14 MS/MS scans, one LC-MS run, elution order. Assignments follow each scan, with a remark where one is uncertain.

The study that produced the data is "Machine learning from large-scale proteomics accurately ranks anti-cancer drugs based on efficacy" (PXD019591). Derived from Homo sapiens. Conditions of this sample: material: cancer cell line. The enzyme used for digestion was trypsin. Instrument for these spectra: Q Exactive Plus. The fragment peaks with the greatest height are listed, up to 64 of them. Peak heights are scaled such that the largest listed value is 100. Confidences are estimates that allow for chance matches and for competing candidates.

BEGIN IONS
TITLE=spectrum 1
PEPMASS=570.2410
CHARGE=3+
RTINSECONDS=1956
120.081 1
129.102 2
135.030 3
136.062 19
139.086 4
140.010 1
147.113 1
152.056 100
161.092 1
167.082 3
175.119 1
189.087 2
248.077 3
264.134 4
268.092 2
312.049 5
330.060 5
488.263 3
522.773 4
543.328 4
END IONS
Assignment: TSS[+79.9663]PPSS[+79.9663]PQHSPALR (0.35); else TSS[+79.9663]PPS[+79.9663]SPQHSPALR (0.10); else TSS[+79.9663]PPSSPQHS[+79.9663]PALR (0.05)
Ion assignments, assuming the first: 161.092 = a2; 175.119 = y1; 189.087 = b2; 543.328 = y5

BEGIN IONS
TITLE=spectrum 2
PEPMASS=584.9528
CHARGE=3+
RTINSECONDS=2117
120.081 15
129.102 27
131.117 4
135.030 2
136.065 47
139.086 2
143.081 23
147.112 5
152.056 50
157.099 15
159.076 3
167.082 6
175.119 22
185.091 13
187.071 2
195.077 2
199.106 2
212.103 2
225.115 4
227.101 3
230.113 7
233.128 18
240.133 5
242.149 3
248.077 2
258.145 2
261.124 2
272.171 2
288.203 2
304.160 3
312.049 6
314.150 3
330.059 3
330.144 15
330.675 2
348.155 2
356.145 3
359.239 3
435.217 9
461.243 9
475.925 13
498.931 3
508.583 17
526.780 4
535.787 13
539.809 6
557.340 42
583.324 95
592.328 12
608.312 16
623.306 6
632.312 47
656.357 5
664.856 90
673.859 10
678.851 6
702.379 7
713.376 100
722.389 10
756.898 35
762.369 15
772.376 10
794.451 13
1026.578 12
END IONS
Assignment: AASPYSQRPAS[+79.9663]PTAIR (0.99)
Elemental formula: C72H118N23O26P
Theoretical neutral mass: 1751.8356 Da
Ion assignments: 143.081 = b2; 159.076 = AS internal; 167.082 = SP-H2O internal; 175.119 = y1; 185.091 = SP internal; 199.106 = PT internal; 212.103 = b3-H2O; 230.113 = b3; 233.128 = PY-CO internal; 261.124 = PY internal; 288.203 = y2; 330.144 = SPY-H2O internal; 348.155 = SPY internal; 359.239 = y3; 508.583 = y13+++; 539.809 = y10-H3PO4++; 557.340 = y5; 583.324 = y11-H3PO4++; 623.306 = y11-H2O++; 632.312 = y11++; 664.856 = y12-H3PO4++; 713.376 = y13-H3PO4++; 756.898 = y14-H3PO4++; 762.369 = y13++; 794.451 = y8-H3PO4

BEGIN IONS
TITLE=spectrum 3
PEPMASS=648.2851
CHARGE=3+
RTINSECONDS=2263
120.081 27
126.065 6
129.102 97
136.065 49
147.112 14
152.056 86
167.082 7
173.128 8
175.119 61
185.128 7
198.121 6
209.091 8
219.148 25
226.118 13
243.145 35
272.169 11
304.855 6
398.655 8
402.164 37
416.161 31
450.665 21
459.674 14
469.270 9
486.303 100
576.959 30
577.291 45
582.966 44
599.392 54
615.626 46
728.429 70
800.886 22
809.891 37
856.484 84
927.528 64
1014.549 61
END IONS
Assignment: KNS[+79.9663]TGS[+79.9663]GHSAQELPTIR (0.50); else KNS[+79.9663]T[+79.9663]GSGHSAQELPTIR (0.30); else KNST[+79.9663]GS[+79.9663]GHSAQELPTIR (0.15)
Ion assignments, assuming the first: 175.119 = y1; 226.118 = b2-NH3; 243.145 = b2; 416.161 = b8-H3PO4++; 459.674 = b9-H3PO4++; 469.270 = y4-NH3; 486.303 = y4; 599.392 = y5; 615.626 = prec-H3PO4+++; 728.429 = y6; 856.484 = y7; 927.528 = y8; 1014.549 = y9

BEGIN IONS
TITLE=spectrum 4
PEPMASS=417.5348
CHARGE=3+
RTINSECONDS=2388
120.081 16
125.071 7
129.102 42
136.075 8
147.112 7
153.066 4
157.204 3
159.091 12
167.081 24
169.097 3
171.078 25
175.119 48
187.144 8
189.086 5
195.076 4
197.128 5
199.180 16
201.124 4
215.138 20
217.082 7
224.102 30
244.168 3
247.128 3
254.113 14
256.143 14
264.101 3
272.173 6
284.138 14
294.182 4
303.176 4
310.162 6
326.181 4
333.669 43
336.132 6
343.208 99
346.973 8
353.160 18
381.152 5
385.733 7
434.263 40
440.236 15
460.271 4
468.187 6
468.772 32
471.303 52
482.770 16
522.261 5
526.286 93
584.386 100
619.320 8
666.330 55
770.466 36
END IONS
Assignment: TDS[+79.9663]PWIKPAR (0.99)
Elemental formula: C53H84N15O18P
Theoretical neutral mass: 1249.5856 Da
Ion assignments: 159.091 = imm(W); 169.097 = PA internal; 175.119 = y1; 189.086 = a2; 217.082 = b2; 256.143 = PW-CO internal; 284.138 = PW internal; 326.181 = y3-NH3; 343.208 = y3; 385.733 = y6++; 434.263 = y7++; 468.772 = y8-H3PO4++; 471.303 = y4; 526.286 = y9-H3PO4++; 584.386 = y5; 770.466 = y6

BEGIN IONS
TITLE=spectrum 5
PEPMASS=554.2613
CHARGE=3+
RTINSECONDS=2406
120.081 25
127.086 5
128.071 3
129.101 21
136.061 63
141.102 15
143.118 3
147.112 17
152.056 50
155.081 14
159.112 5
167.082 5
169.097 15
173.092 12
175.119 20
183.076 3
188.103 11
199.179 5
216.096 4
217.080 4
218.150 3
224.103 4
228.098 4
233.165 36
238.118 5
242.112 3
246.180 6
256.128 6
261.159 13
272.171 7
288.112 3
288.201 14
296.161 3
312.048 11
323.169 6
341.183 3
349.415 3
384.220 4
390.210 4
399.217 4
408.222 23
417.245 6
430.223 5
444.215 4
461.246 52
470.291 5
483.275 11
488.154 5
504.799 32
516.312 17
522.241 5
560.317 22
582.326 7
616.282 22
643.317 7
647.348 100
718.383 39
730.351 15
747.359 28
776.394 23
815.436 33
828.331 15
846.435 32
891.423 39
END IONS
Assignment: GPSPS[+79.9663]PVGSPASVAQSR (0.65); else GPS[+79.9663]PSPVGSPASVAQSR (0.25)
Ion assignments, assuming the first: 127.086 = a2; 155.081 = b2; 175.119 = y1; 224.103 = b3-H2O; 238.118 = SPA-H2O internal; 242.112 = b3; 256.128 = SPA internal; 341.183 = PVGS internal; 390.210 = y3; 399.217 = y8-H2O++; 408.222 = y8++; 444.215 = y4-NH3; 461.246 = y4; 488.154 = b5-H2O; 560.317 = y5; 647.348 = y6; 718.383 = y7; 815.436 = y8; 828.331 = b9-H2O

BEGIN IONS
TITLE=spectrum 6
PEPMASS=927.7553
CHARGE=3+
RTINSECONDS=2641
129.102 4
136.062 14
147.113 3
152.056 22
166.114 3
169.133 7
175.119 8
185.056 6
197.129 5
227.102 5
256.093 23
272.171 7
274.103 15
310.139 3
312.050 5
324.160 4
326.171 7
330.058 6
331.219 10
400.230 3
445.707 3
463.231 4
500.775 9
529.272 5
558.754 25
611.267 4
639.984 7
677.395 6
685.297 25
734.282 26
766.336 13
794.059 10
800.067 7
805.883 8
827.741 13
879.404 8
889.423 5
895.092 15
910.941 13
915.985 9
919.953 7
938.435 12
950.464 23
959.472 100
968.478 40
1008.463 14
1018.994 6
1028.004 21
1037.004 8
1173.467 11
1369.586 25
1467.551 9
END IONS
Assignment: SDTPEVHPPLPISQS[+79.9663]PENESNDRR (0.75); else SDTPEVHPPLPIS[+79.9663]QSPENESNDRR (0.10)
Ion assignments, assuming the first: 166.114 = y2++; 175.119 = y1; 185.056 = b2-H2O; 324.160 = y5++; 326.171 = PEV internal; 331.219 = y2; 445.707 = y7++; 463.231 = PEVH internal; 558.754 = y9++; 611.267 = b6-H2O; 766.336 = b7; 805.883 = y14-H3PO4++; 895.092 = prec-H3PO4+++; 910.941 = y16-H3PO4++; 959.472 = y17-H3PO4++; 1008.463 = y17++; 1028.004 = y18-H3PO4++

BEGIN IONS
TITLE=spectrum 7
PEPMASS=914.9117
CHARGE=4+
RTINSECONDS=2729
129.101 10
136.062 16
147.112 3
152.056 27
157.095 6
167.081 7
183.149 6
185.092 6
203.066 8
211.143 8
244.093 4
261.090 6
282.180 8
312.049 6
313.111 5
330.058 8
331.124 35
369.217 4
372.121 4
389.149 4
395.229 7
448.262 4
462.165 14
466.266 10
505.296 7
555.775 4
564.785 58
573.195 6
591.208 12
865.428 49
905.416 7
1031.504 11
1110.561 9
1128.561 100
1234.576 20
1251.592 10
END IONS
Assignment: SDQMEPS[+79.9663]PLASSLSDTNKDSTGSLPGSGSTHGTSLK (0.20); else SDQMEPSPLASSLS[+79.9663]DTNKDSTGSLPGSGSTHGTSLK (0.05); else SDQMEPSPLASS[+79.9663]LSDTNKDSTGSLPGSGSTHGTSLK (0.05); else SDQMEPSPLASSLSDTNKDS[+79.9663]TGSLPGSGSTHGTSLK (0.05)
Ion assignments, assuming the first: 129.101 = y1-H2O; 147.112 = y1; 183.149 = PL-CO internal; 203.066 = b2; 211.143 = PL internal; 244.093 = DQ internal; 261.090 = ME internal; 282.180 = PLA internal; 313.111 = b3-H2O; 331.124 = b3; 389.149 = QME internal; 462.165 = b4; 505.296 = y5; 555.775 = y12-H2O++; 564.785 = y12++; 573.195 = b5-H2O; 591.208 = b5; 1031.504 = y11; 1110.561 = y12-H2O; 1128.561 = y12

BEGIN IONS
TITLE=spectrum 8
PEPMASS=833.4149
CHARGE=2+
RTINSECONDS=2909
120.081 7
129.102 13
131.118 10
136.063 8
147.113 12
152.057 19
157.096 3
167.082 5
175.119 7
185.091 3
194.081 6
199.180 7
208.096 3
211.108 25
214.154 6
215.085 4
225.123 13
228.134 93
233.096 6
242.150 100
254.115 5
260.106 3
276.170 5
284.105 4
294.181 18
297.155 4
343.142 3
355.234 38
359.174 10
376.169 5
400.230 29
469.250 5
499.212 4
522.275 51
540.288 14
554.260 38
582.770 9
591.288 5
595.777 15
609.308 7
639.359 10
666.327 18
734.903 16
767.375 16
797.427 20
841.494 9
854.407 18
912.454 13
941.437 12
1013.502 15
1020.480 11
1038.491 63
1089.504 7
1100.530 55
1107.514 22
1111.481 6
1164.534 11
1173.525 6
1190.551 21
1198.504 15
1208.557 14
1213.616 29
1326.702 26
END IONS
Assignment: IQIISTDSAVAS[+79.9663]PQR (0.99)
Elemental formula: C67H117N20O27P
Theoretical neutral mass: 1664.8135 Da
Ion assignments: 175.119 = y1; 214.154 = a2; 225.123 = b2-NH3; 242.150 = b2; 355.234 = b3; 400.230 = y3; 469.250 = y4-H3PO4; 540.288 = y5-H3PO4; 797.427 = y8-H3PO4; 1013.502 = y10-H3PO4; 1100.530 = y11-H3PO4; 1111.481 = y10; 1198.504 = y11; 1213.616 = y12-H3PO4; 1326.702 = y13-H3PO4

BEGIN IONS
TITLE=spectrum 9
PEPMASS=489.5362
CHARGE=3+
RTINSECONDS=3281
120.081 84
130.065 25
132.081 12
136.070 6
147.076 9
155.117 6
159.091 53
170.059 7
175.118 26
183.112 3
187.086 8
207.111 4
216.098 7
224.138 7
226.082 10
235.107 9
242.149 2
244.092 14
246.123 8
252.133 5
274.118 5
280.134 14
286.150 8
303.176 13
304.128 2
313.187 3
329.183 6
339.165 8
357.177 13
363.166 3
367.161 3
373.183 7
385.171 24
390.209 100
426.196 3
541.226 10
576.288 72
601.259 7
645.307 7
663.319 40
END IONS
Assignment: SSS[+79.9663]LSDFSWSQR (0.35); else S[+79.9663]SSLSDFSWSQR (0.25); else SS[+79.9663]SLSDFSWSQR (0.25); else SSSLS[+79.9663]DFSWSQR (0.15)
Ion assignments, assuming the first: 120.081 = imm(F); 147.076 = a2; 159.091 = imm(W); 175.118 = y1; 207.111 = FS-CO internal; 216.098 = SQ internal; 235.107 = FS internal; 244.092 = b3-H3PO4; 246.123 = SW-CO internal; 274.118 = SW internal; 280.134 = y4-NH3++; 286.150 = y2-NH3; 303.176 = y2; 357.177 = b4-H3PO4; 373.183 = y3-NH3; 390.209 = y3; 576.288 = y4; 645.307 = y5-H2O; 663.319 = y5

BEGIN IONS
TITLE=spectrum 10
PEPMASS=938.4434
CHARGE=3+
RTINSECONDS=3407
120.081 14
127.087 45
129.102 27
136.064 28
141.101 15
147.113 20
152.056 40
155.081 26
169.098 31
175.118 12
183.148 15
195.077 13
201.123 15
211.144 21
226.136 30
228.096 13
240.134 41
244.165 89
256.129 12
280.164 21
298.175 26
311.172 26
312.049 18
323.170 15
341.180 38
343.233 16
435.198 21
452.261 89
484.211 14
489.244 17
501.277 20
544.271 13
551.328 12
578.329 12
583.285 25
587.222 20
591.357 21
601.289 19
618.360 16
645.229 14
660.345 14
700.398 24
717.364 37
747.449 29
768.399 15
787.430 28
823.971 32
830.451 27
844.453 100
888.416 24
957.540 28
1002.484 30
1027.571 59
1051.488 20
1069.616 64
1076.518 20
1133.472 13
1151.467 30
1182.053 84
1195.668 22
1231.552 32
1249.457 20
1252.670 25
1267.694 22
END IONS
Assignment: T[+79.9663]ENGTC[+57.0215]PSPPQPLSPAAALGSGSAAAVPK (0.45); else TENGTC[+57.0215]PS[+79.9663]PPQPLSPAAALGSGSAAAVPK (0.25); else TENGT[+79.9663]C[+57.0215]PSPPQPLSPAAALGSGSAAAVPK (0.10); else TENGTC[+57.0215]PSPPQPLS[+79.9663]PAAALGSGSAAAVPK (0.10)
Ion assignments, assuming the first: 129.102 = y1-H2O; 147.113 = y1; 240.134 = PAA internal; 244.165 = y2; 256.129 = SPA internal; 280.164 = PLS-H2O internal; 298.175 = PLS internal; 311.172 = PAAA internal; 323.170 = PPQ internal; 343.233 = y3; 645.229 = b6-H3PO4; 700.398 = y8; 787.430 = y9; 844.453 = y10; 957.540 = y11; 1151.467 = b11-H3PO4; 1249.457 = b11; 1267.694 = y15

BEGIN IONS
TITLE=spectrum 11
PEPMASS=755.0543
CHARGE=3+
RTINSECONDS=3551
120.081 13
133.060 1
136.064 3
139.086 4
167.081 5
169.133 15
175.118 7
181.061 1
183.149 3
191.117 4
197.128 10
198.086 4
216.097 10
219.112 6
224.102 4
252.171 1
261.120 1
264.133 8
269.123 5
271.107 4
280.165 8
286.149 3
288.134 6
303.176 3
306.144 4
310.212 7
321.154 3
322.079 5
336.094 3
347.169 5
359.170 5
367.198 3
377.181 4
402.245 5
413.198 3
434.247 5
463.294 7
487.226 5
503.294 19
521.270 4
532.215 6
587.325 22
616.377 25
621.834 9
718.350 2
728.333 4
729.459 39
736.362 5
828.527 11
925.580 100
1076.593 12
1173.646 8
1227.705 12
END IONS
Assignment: FAQSAPGS[+79.9663]PLSSQPVLITVQR (0.75); else FAQS[+79.9663]APGSPLSSQPVLITVQR (0.25)
Ion assignments, assuming the first: 120.081 = imm(F); 169.133 = PV-CO internal; 175.118 = y1; 191.117 = a2; 197.128 = PV internal; 198.086 = QS-H2O internal; 216.097 = QS internal; 219.112 = b2; 286.149 = y2-NH3; 303.176 = y2; 310.212 = PVL internal; 322.079 = PGS[+79.9663] internal; 347.169 = b3; 402.245 = y3; 463.294 = y8++; 487.226 = b5-H2O; 503.294 = y4; 532.215 = PGS[+79.9663]PL internal; 616.377 = y5; 728.333 = b8-H3PO4; 729.459 = y6; 828.527 = y7; 925.580 = y8; 1227.705 = y11

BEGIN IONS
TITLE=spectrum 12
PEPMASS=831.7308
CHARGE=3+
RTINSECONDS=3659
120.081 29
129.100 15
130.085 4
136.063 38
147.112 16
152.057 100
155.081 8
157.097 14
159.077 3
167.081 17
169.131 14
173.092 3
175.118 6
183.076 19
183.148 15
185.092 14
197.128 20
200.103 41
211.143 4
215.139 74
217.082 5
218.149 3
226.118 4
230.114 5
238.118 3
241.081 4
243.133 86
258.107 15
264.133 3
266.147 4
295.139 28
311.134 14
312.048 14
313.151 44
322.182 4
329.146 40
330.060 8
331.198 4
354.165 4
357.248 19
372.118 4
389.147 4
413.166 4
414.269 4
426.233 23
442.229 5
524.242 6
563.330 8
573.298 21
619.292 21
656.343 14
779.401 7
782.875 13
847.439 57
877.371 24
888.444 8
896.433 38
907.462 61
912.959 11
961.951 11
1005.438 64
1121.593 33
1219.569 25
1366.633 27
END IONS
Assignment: LEAQEMPSQLFTLGASEHS[+79.9663]PLK (0.99)
Elemental formula: C106H170N27O38PS
Theoretical neutral mass: 2492.1658 Da
Ion assignments: 120.081 = imm(F); 129.100 = y1-H2O; 130.085 = y1-NH3; 147.112 = y1; 157.097 = PS-CO internal; 159.077 = AS internal; 167.081 = PS-H2O internal; 183.148 = PL-CO internal; 185.092 = PS internal; 200.103 = AQ internal; 211.143 = PL internal; 215.139 = a2; 217.082 = SE internal; 230.114 = QE-CO internal; 243.133 = b2; 258.107 = QE internal; 295.139 = PSQ-H2O internal; 311.134 = EAQ-H2O internal; 313.151 = PSQ internal; 329.146 = EAQ internal; 357.248 = y3; 389.147 = QEM internal; 426.233 = PSQL internal; 442.229 = b4; 524.242 = y4; 563.330 = y5-H3PO4; 573.298 = PSQLF internal; 779.401 = y7-H3PO4; 847.439 = y16-H3PO4++; 877.371 = y7; 896.433 = y16++; 907.462 = y9-H3PO4; 912.959 = y17-H3PO4++; 961.951 = y17++; 1005.438 = y9; 1121.593 = y11-H3PO4; 1219.569 = y11; 1366.633 = y12

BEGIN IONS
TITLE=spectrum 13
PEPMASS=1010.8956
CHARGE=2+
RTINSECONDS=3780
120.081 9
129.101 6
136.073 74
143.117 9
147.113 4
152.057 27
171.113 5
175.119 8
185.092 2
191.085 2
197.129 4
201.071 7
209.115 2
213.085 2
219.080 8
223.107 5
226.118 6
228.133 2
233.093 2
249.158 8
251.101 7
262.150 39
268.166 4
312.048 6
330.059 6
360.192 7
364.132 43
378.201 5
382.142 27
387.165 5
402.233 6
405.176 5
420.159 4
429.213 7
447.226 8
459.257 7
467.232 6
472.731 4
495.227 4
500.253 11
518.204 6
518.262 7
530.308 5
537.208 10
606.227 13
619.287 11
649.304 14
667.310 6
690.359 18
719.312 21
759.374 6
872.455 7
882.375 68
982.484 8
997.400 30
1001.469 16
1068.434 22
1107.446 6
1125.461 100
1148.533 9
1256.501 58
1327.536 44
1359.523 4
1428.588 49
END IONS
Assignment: MSYLTAMGADYLS[+79.9663]C[+57.0215]DSR (0.99)
Elemental formula: C80H126N21O32PS3
Theoretical neutral mass: 2019.7778 Da
Ion assignments: 136.073 = imm(Y); 175.119 = y1; 191.085 = a2; 201.071 = b2-H2O; 219.080 = b2; 223.107 = SY-CO internal; 233.093 = SY-H2O internal; 251.101 = SY internal; 262.150 = y2; 360.192 = YLT-H2O internal; 364.132 = b3-H2O; 378.201 = YLT internal; 382.142 = b3; 467.232 = a4; 495.227 = b4; 537.208 = y4; 606.227 = y5-H3PO4; 649.304 = b6-H2O; 667.310 = b6; 719.312 = y6-H3PO4; 882.375 = y7-H3PO4; 997.400 = y8-H3PO4; 1068.434 = y9-H3PO4; 1125.461 = y10-H3PO4; 1256.501 = y11-H3PO4; 1327.536 = y12-H3PO4; 1428.588 = y13-H3PO4

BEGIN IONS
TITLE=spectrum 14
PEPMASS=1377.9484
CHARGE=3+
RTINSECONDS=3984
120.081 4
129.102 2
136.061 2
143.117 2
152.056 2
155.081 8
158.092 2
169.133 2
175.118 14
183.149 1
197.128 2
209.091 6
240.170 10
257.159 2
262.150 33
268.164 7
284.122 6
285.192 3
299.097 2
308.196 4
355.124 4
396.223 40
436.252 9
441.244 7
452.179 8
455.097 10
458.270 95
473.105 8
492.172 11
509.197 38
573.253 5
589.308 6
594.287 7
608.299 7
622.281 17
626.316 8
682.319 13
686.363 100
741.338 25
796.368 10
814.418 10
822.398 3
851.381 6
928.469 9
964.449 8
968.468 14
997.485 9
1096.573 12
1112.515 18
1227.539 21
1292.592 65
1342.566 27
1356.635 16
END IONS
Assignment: [-17.0265]-QNEPGLQTEDVQKPPLQMDNSVFLDDDS[+79.9663]NQPMPVSR (0.99)
Elemental formula: C171H268N47O66PS2
Theoretical neutral mass: 4130.8239 Da
Ion assignments: 120.081 = imm(F); 155.081 = PG internal; 158.092 = y1-NH3; 169.133 = PV-CO internal; 175.118 = y1; 197.128 = PV internal; 257.159 = QK internal; 262.150 = y2; 268.164 = PGL internal; 284.122 = EPG internal; 308.196 = PPL internal; 355.124 = b3; 396.223 = PGLQ internal; 436.252 = PPLQ internal; 441.244 = y4-NH3; 452.179 = b4; 458.270 = y4; 492.172 = b5-NH3; 509.197 = b5; 589.308 = y5; 594.287 = a6; 622.281 = b6; 626.316 = PGLQTE internal; 682.319 = PPLQMD internal; 686.363 = y6; 814.418 = y7; 851.381 = b8; 928.469 = y8; 997.485 = y9-H3PO4; 1112.515 = y10-H3PO4; 1227.539 = y11-H3PO4; 1292.592 = y23-H3PO4++; 1342.566 = y12-H3PO4; 1356.635 = y24-H3PO4++